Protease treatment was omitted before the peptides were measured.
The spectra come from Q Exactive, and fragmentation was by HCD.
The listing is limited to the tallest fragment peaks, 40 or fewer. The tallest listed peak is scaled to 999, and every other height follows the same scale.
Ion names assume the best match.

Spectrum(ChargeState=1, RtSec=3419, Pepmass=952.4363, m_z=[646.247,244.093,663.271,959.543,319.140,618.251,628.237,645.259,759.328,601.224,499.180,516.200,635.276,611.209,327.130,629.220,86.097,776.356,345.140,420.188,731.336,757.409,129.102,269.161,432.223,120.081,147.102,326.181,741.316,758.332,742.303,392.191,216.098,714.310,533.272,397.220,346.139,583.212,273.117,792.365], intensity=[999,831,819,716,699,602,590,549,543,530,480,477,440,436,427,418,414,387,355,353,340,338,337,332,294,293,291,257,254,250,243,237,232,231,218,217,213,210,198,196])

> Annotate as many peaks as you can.
b(2)	244.093
b(3)	345.140
b(5)	516.200
b(6)	663.271
b(7)	776.356
b(5)-NH3	499.180
b(6)-H2O	645.259
b(6)-NH3	646.247
b(7)-NH3	759.328
a(2)	216.098
a(6)	635.276
TNG internal	273.117
NGF internal	319.140
TNGF internal	420.188
NGFI internal	432.223
imm L/I	86.097
imm F	120.081

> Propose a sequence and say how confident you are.
1) NETNGFISA (99%)

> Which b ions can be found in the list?
b2, b3, b5, b6 and b7.